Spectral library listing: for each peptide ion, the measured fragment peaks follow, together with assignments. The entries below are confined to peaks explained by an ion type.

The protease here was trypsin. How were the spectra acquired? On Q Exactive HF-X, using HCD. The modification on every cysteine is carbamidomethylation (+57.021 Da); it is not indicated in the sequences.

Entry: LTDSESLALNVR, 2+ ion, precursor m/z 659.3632
BEGIN PEAKS
175.121|53 <y1+>
187.147|84 <a2+>
197.131|38 <b2-H2O+>
215.142|67 <b2+>
312.159|24 <b3-H2O+>
330.169|17 <b3+>
388.235|34 <y3+>
501.321|40 <y4+>
572.360|82 <y5+>
685.448|40 <y6+>
772.477|100 <y7+>
901.521|35 <y8+>
988.554|49 <y9+>
1103.583|80 <y10+>
1204.642|22 <y11+>
END PEAKS
P(correct): 99%

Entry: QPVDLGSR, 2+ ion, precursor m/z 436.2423
BEGIN PEAKS
101.073|2 <a1+>
158.094|3 <y1-NH3+>
175.121|11 <y1+>
187.110|2 <int VD-CO>
208.111|17 <b2-H2O+>
209.095|16 <b2-NH3+>
215.106|7 <int VD>
262.155|3 <y2+>
301.166|2 <y3-H2O+>
302.150|2 <y3-NH3+>
308.165|2 <b3-NH3+>
319.177|39 <y3+>
372.208|3 <y7++>
422.209|7 <b4-H2O+>
423.193|21 <b4-NH3+>
427.236|100 <precursor-H2O++>
432.262|33 <y4+>
529.279|4 <y5-H2O+>
547.291|35 <y5+>
592.315|2 <b6-H2O+>
628.351|2 <y6-H2O+>
646.361|32 <y6+>
679.351|2 <b7-H2O+>
743.418|2 <y7+>
END PEAKS
P(correct): 99%

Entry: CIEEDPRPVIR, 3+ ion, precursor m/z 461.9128
BEGIN PEAKS
102.057|6 <imm(E)>
133.045|4 <a1+>
175.121|14 <y1+>
246.130|28 <a2+>
274.126|7 <b2+>
360.734|4 <y6-NH3++>
369.247|100 <y6++>
403.169|3 <b3+>
484.331|44 <y4+>
555.806|9 <y9++>
563.374|3 <int PRPVI>
END PEAKS
P(correct): 98%

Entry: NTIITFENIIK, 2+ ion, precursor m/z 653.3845
BEGIN PEAKS
120.082|23 <imm(F)>
129.104|17 <y1-H2O+>
130.089|10 <y1-NH3+>
147.115|18 <y1+>
187.147|13 <int TI-CO>
188.105|48 <a2+>
197.131|16 <int TI-H2O>
198.090|52 <b2-H2O+>
200.142|8 <int NI-CO>
215.142|17 <int TI>
216.101|92 <b2+>
228.136|8 <int NI>
260.201|13 <y2+>
301.191|30 <a3+>
311.175|62 <b3-H2O+>
329.186|50 <b3+>
487.332|15 <y4+>
492.212|13 <int TFEN>
616.377|12 <y5+>
763.442|25 <y6+>
864.494|91 <y7+>
977.579|100 <y8+>
1090.664|37 <y9+>
END PEAKS
P(correct): 99%

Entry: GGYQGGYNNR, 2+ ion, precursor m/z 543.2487
BEGIN PEAKS
101.073|6 <imm(Q)>
115.052|1 <b2+>
136.078|100 <imm(Y)>
175.121|4 <y1+>
186.090|1 <int QG>
193.099|6 <int GY-CO>
221.095|3 <int GY>
250.122|2 <a3+>
260.107|1 <b3-H2O+>
272.140|1 <y2-NH3+>
278.117|12 <b3+>
289.166|4 <y2+>
292.133|14 <int YQ>
349.155|2 <int GYQ>
386.184|3 <y3-NH3+>
389.152|2 <b4-NH3+>
403.210|8 <y3+>
404.693|2 <y7++>
406.178|2 <b4+>
477.712|2 <y8-NH3++>
534.242|2 <precursor-H2O++>
566.276|5 <y4+>
623.297|16 <y5+>
663.297|4 <y6-NH3+>
680.320|86 <y6+>
791.354|17 <y7-NH3+>
808.380|19 <y7+>
END PEAKS
P(correct): 99%